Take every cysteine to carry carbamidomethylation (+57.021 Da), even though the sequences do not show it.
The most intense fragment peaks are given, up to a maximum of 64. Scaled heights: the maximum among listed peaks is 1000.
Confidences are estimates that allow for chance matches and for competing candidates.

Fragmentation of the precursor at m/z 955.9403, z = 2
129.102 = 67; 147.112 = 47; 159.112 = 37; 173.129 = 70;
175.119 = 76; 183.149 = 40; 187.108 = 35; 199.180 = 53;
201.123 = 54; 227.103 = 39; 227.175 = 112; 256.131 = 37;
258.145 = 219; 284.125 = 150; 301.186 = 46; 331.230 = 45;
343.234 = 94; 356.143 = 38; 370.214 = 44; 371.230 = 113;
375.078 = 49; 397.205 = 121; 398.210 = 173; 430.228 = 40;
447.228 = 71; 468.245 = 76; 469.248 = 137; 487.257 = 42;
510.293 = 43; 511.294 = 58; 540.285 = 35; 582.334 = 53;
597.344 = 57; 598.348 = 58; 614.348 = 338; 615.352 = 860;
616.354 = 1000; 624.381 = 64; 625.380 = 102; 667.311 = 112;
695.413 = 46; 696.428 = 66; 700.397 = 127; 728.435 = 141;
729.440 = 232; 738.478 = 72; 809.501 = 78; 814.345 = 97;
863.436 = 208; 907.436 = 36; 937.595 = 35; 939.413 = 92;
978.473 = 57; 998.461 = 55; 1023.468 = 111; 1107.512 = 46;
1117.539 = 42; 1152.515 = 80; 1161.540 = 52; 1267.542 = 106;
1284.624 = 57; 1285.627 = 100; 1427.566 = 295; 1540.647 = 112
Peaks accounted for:
* 175.119 = y1
* 447.228 = y4
* 667.311 = y6
* 863.436 = y8
* 1023.468 = y9
* 1152.515 = y10
* 1267.542 = y11
* 1427.566 = y12
* 1540.647 = y13
* 201.123 = b2
* 258.145 = b3
* 371.230 = b4
* 173.129 = a2
* 343.234 = a4
Candidates, best first:
- SLGLICDECPVGYSGQR (near certain)
Modified residues: only the fixed ones; Intensity explained: 24%; Protein match: Laminin subunit alpha-2 (LAMA2, F1MMT2); Position in protein: 833-849; Taxon: Bos taurus; Precursor neutral mass: 1909.866 Da; Order not shown by the fragments: S1-L2, P10-V11, G12-Y13, S14-Q16

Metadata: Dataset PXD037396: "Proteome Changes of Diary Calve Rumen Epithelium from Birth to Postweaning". Sample organism: Bos taurus. The protease here was trypsin. Which instrument and fragmentation? Q Exactive HF and HCD.